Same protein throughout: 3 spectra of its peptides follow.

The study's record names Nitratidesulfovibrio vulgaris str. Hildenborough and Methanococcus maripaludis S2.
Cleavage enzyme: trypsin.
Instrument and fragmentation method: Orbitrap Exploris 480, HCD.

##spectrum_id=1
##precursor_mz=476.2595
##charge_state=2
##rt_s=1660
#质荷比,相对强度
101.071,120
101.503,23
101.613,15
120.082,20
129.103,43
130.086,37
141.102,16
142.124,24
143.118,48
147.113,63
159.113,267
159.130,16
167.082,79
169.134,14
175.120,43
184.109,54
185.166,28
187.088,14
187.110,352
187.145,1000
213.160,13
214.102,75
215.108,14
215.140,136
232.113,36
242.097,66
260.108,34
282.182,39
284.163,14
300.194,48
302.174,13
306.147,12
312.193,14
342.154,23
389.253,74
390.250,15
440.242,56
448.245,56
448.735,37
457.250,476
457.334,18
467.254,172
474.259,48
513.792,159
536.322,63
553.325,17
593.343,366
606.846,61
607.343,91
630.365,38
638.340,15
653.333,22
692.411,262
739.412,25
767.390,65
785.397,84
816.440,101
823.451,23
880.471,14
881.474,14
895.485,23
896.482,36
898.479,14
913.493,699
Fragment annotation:
* 175.120 = y1
* 389.253 = y3
* 536.322 = y4
* 593.343 = y5
* 692.411 = y6
* 823.451 = y7
* 260.108 = b2
* 242.097 = b2-H2O
* 342.154 = b3-NH3
* 101.071 = a1
* 232.113 = a2
* 467.254 = precursor-H2O++
* 306.147 = internal GFT
* 120.082 = immonium F
Sequence: QMVGFTLR - 99%
Further peaks fit a co-eluting peptide: TLSVLPWRPTEK/3 at m/z 476.28, with y1 147.113, b2 215.140, b3 302.174, y4 474.259, y6 816.440, y7 913.493

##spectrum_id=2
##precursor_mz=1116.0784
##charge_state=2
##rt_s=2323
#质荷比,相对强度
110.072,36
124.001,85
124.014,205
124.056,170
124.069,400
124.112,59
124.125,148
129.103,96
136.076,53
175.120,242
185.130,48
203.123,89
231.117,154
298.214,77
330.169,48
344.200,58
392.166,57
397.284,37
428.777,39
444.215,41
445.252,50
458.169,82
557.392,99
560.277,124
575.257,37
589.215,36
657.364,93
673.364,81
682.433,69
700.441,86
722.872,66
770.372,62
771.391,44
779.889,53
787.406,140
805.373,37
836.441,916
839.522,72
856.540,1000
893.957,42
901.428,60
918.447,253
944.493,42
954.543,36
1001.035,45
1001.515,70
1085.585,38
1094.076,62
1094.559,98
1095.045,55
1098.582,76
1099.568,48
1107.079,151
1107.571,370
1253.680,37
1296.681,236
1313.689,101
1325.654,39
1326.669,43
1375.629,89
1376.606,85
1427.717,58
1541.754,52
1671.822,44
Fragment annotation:
* 175.120 = y1
* 557.392 = y4
* 856.540 = y7
* 1313.689 = y11
* 657.364 = y11++
* 722.872 = y12++
* 779.889 = y13++
* 836.441 = y14++
* 893.957 = y15++
* 944.493 = y16++
* 1001.035 = y17++
* 231.117 = b2
* 344.200 = b3
* 445.252 = b4
* 560.277 = b5
* 673.364 = b6
* 787.406 = b7
* 918.447 = b8
* 1375.629 = b12
* 839.522 = y7-NH3
* 954.543 = y8-NH3
* 1085.585 = y9-NH3
* 1296.681 = y11-NH3
* 1427.717 = y12-NH3
* 1541.754 = y13-NH3
* 771.391 = y13-NH3++
* 770.372 = b7-NH3
* 901.428 = b8-NH3
* 203.123 = a2
* 1107.079 = precursor-H2O++
* 1107.571 = precursor-NH3++
* 330.169 = internal ITD
* 458.169 = internal PNMD
Sequence: MVITDLNMPNMDGIELIRR - 99%

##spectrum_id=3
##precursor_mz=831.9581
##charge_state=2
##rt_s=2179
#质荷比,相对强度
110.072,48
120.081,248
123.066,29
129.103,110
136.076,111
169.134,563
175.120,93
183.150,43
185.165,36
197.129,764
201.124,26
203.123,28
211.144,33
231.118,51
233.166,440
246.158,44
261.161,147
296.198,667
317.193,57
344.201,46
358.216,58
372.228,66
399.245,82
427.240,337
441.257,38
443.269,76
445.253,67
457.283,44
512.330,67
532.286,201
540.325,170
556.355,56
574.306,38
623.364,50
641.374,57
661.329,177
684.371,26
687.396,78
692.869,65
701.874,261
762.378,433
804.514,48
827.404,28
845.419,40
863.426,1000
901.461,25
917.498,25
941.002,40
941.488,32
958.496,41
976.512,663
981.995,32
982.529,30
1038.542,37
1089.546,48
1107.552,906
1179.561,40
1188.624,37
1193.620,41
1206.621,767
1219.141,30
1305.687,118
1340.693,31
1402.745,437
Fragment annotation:
* 175.120 = y1
* 246.158 = y2
* 317.193 = y3
* 445.253 = y4
* 532.286 = y5
* 661.329 = y6
* 762.378 = y7
* 863.426 = y8
* 976.512 = y9
* 1107.552 = y10
* 1206.621 = y11
* 1305.687 = y12
* 1402.745 = y13
* 701.874 = y13++
* 261.161 = b2
* 358.216 = b3
* 457.283 = b4
* 556.355 = b5
* 687.396 = b6
* 845.419 = y8-H2O
* 958.496 = y9-H2O
* 1089.546 = y10-H2O
* 692.869 = y13-H2O++
* 233.166 = a2
* 169.134 = internal PV-CO
* 183.150 = internal IP-CO
* 197.129 = internal PV
* 203.123 = internal VM-CO
* 211.144 = internal IP
* 231.118 = internal VM
* 296.198 = internal PVV
* 344.201 = internal VML
* 427.240 = internal PVVM
* 443.269 = internal VVML
* 540.325 = internal PVVML
* 641.374 = internal PVVMLT
* 120.081 = immonium F
Sequence: FIPVVMLTTESQAAR - 99%

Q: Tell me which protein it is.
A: Chemotaxis protein CheY (cheY-1, Q72BP1, Nitratidesulfovibrio vulgaris).

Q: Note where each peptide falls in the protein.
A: QMVGFTLR (16-23), MVITDLNMPNMDGIELIRR (48-66), FIPVVMLTTESQAAR (75-89).

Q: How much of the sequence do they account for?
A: Coverage 35% (42/120 residues).